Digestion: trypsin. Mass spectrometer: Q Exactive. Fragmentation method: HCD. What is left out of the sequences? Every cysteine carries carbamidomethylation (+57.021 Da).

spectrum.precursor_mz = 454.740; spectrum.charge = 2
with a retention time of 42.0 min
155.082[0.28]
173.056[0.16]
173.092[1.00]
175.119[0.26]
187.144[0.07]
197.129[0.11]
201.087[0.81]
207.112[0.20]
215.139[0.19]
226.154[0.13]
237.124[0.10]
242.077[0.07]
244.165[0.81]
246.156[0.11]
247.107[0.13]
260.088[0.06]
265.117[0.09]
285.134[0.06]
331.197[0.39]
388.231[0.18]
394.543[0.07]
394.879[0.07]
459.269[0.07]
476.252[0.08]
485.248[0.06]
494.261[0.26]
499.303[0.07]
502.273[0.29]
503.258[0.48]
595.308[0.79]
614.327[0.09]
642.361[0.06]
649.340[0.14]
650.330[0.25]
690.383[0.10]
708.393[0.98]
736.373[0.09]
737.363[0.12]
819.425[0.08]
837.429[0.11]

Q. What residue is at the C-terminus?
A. Lysine, K.

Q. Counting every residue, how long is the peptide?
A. Residues: 8.

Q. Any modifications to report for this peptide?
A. No reportable modification.

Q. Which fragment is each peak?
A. 173.092 a_2; 187.144 internal-IT-CO; 197.129 internal-IT-H2O; 201.087 b_2; 215.139 internal-IT; 226.154 y_2-H2O; 237.124 internal-TY-CO; 244.165 y_2; 247.107 internal-TY-H2O; 265.117 internal-TY; 331.197 y_3; 476.252 y_4-H2O; 494.261 y_4; 595.308 y_5; 690.383 y_6-H2O; 708.393 y_6; 819.425 y_7-H2O; 837.429 y_7

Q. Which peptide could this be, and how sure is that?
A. AEITYSPK (99%)

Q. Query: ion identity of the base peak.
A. m/z 173.092 is labelled a_2, which refers to the first 2 residues (AE), charge 1+, minus CO.